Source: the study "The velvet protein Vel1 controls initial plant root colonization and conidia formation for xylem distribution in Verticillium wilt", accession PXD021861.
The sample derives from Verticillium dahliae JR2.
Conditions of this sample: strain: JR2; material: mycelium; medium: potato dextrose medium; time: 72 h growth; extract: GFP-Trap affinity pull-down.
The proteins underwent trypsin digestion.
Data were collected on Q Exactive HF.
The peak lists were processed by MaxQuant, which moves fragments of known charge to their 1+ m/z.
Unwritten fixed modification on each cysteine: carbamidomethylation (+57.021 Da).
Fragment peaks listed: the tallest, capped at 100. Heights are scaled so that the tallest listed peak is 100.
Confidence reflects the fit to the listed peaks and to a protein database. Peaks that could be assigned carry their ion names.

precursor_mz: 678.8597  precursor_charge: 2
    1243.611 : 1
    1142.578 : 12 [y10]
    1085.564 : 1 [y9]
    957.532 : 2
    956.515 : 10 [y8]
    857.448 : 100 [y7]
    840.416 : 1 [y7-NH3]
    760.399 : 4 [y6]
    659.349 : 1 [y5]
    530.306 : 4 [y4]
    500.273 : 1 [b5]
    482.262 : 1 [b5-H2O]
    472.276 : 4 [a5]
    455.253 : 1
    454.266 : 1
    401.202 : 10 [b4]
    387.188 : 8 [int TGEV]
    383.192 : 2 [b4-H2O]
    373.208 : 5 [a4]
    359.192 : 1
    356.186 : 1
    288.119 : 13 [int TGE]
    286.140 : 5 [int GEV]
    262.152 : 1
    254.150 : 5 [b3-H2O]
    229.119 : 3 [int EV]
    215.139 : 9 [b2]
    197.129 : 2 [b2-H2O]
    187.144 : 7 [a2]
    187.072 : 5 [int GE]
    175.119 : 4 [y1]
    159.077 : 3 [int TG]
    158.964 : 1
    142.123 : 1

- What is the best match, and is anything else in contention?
  - LTGEVPTEQQVR: near certain, 99%